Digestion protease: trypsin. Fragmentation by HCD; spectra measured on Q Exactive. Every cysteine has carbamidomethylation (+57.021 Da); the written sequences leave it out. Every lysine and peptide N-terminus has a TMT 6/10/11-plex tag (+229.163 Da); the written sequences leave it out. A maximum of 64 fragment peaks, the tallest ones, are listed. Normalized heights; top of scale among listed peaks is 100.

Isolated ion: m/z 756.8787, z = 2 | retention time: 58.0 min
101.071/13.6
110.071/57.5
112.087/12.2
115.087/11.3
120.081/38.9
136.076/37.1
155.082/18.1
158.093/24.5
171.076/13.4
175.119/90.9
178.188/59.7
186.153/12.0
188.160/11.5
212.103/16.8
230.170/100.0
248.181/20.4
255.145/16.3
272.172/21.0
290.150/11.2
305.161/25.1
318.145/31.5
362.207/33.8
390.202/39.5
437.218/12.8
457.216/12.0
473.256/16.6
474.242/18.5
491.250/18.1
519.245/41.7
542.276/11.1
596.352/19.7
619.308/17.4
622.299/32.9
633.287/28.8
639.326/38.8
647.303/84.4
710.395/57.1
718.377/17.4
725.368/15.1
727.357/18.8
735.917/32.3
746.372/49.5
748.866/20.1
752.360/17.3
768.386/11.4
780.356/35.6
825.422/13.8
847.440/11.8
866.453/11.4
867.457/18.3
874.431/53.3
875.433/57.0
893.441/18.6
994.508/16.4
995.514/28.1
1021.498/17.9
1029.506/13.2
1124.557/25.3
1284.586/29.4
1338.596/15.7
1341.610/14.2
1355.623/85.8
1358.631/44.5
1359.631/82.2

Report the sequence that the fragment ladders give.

At charge 2+, a precursor m/z of 756.8787 gives a neutral mass of 1511.743 Da.

Take water plus a proton (19.018) as the start and read the y series from the C-terminus:
y1 175.119: +156.101 = R
y? 542.276: +367.157 = residues not identified by this step
y? 639.326: +97.050 = P
y? 866.453: +227.127 = maybe A + R, or L/I + N, or Q + V; order not shown
y? 994.508: +128.055 = Q
Final y -> MH+: 518.24 = maybe C(+57.02) + E, after taking off the terminal +229.16; order not shown

b series, N-terminal residue first, counted from a proton (1.007):
b1 390.202: +389.195 = C(+57.02) with the terminal +229.16
b2 519.245: +129.043 = E
b3 647.303: +128.058 = Q
b4 746.372: +99.069 = V
b5 874.431: +128.059 = Q

These steps get as far as CEQVQP<367.157>R, leaving the gaps open.

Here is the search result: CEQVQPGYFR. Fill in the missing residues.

367.157: GYF, 367.153 by calculation
The whole peptide comes to 1511.739 Da, against 1511.743 measured.

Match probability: 0.99
Ion assignments: {"175.119": "y1", "542.276": "y4", "639.326": "y5", "866.453": "y7", "994.508": "y8", "390.202": "b1", "519.245": "b2", "647.303": "b3", "746.372": "b4", "874.431": "b5", "158.093": "y1-NH3", "305.161": "y2-NH3", "622.299": "y5-NH3", "362.207": "a1", "491.250": "a2", "619.308": "a3", "718.377": "a4", "318.145": "PGY internal", "101.071": "immonium Q", "112.087": "immonium R-NH3", "120.081": "immonium F", "136.076": "immonium Y", "230.170": "whole tag", "875.433": "b5 isotope"}